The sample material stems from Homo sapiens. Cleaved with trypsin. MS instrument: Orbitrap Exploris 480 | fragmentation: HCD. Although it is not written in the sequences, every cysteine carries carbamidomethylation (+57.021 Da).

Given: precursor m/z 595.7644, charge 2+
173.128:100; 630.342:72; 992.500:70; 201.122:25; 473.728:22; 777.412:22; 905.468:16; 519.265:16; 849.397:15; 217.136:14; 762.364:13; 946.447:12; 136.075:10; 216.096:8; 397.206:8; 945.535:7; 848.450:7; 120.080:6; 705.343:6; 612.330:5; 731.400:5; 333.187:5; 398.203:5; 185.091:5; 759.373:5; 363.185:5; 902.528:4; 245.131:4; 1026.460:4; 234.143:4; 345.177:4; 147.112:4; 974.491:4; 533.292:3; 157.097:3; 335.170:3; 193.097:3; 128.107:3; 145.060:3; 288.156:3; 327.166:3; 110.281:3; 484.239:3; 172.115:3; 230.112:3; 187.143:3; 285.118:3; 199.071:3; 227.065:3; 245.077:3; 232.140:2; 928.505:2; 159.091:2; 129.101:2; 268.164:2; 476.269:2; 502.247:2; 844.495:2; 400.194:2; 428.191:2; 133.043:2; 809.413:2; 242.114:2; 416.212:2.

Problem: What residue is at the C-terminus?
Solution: It is arginine (R).

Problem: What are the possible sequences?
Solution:
- EDPSGWWTGR (confidence 0.99)

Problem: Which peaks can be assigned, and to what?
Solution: imm. W (159.09), b2-H2O (227.07), y2 (232.14), b2 (245.08), y3 (333.19), y8^2 (473.73), y4 (519.27), y5 (705.34), y6 (762.36), y7 (849.40), y8 (946.45)

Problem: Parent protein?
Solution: Unconventional myosin-Ie (MYO1E, Q12965), residues 1083 to 1092.

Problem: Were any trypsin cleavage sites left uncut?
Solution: Zero.

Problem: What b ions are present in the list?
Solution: b2.

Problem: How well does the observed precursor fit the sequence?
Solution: Calculated m/z: 595.7649; error: -0.8 ppm.